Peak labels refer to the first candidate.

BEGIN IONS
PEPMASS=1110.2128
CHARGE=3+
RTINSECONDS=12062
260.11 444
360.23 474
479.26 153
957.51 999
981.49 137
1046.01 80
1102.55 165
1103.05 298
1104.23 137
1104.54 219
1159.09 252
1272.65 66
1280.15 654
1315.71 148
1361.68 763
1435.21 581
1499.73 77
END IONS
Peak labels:
| m/z | ion |
|---|---|
| 260.11 | internal MQ |
| 360.23 | y3+ |
| 479.26 | y9++ |
| 957.51 | y9+ |
| 981.49 | y18++ |
| 1046.01 | y19++ |
| 1102.55 | y20++ |
| 1103.05 | y20++ 13C |
| 1104.54 | parent-NH3+++ |
| 1159.09 | y21++ |
| 1272.65 | y12+ |
| 1280.15 | y24++ |
| 1361.68 | y25++ |
| 1435.21 | y26++ |
Assignment: SLMQFYGNALLEYNNQGITVDPAKADDGKR (high, 90%)
Modified residues: none
Calculated mass: 3327.6194 Da
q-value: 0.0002
Observed mass: 3327.617 Da

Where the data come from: The biological source of the sample is Pseudomonas putida KT2440. Sample conditions: strain: PaW85 (KT2440 isogenic); material: whole cells; genotype: wild type; medium: M9 glucose + casamino acids; time: mid-log phase. The digestion used trypsin. The mass spectrometer was LTQ Orbitrap XL.